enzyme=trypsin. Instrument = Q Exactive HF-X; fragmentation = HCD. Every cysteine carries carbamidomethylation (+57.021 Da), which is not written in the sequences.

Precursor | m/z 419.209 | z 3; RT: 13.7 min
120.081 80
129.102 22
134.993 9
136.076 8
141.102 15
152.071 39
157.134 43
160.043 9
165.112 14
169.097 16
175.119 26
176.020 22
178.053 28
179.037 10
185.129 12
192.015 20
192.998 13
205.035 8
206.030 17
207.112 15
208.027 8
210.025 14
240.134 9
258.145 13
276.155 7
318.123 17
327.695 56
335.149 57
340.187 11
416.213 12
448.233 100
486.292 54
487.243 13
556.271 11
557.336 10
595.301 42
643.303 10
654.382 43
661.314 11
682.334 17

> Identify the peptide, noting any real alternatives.
KETGASSFLCR [confident]

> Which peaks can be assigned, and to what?
120.081,imm. F
175.119,y1
240.134,b2-H2O
258.145,b2
318.123,y2-NH3
335.149,y2
416.213,b4
448.233,y3
556.271,b6-H2O
595.301,y4
643.303,b7-H2O
661.314,b7
682.334,y5

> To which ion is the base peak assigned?
Peak at m/z 448.233, assigned y3: the last 3 residues (LCR), charge 1+.